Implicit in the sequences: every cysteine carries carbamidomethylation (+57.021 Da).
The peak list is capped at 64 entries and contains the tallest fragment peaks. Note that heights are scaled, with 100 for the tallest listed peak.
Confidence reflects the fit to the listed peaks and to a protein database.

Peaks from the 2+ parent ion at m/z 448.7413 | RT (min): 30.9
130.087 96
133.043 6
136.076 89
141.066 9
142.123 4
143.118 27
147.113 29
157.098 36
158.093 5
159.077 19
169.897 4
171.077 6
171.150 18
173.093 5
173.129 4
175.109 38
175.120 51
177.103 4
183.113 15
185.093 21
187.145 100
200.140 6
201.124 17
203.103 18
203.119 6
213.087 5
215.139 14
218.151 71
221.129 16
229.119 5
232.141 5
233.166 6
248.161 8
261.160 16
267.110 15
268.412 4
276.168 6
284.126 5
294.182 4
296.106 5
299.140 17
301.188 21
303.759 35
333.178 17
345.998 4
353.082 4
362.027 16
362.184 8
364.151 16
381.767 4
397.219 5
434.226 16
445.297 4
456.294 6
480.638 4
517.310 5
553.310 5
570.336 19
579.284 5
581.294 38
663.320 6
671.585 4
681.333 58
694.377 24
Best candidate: TTIFTDAK
Certainty: 0.99
Modifications: none
Elemental formula: C40H65N9O14
Calculated monoisotopic mass: 895.4651 Da
Mass error: +3.3 ppm
Cleavages seen: 6 of 7
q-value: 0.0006
Explained peaks:
147.113,y1
218.151,y2
333.178,y3
434.226,y4
581.294,y5
694.377,y6
203.103,b2
130.087,y1-17
200.140,y2-18
201.124,y2-17
185.093,b2-18
175.109,a2
364.151,internal FTD

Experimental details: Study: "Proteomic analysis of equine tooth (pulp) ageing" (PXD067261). Sample from Equus caballus. Enzyme used for proteolysis: trypsin. Source instrument: Q Exactive HF.